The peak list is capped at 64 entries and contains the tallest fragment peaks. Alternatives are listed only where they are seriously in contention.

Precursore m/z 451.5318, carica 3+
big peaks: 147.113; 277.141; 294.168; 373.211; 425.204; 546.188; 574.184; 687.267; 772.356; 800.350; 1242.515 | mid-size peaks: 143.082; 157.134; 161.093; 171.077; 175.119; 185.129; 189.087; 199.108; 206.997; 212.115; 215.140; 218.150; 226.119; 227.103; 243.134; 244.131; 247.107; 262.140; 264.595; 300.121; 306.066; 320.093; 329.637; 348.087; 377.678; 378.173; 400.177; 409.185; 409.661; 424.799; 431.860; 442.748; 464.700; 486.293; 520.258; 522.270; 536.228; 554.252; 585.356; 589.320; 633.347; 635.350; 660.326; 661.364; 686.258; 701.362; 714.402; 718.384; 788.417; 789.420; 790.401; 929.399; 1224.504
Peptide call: HRPELIEYDK plus an iron(III) ion in place of three protons (+52.911 Da), site not determined
Match probability: 0.90
Protein match: Alpha-actinin-4 (ACTN4, O43707); Protein positions: 205-214
Explained peaks:
- 147.113: y1
- 373.211: b3-18
- 294.168: b2
- 425.204: y3
- 277.141: b2-17
- 262.140: y2
- 554.252: y4
- 400.177: b6(2+)
- 536.228: y4-18
- 244.131: y2-18
- 686.258: b5
- 464.700: b7(2+)

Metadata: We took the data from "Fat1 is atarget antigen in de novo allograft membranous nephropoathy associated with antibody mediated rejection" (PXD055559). The sample was taken from Homo sapiens. Recorded for this sample: material: kidney allograft glomeruli (laser-microdissected, FFPE). Protease: trypsin. The data come from Q Exactive.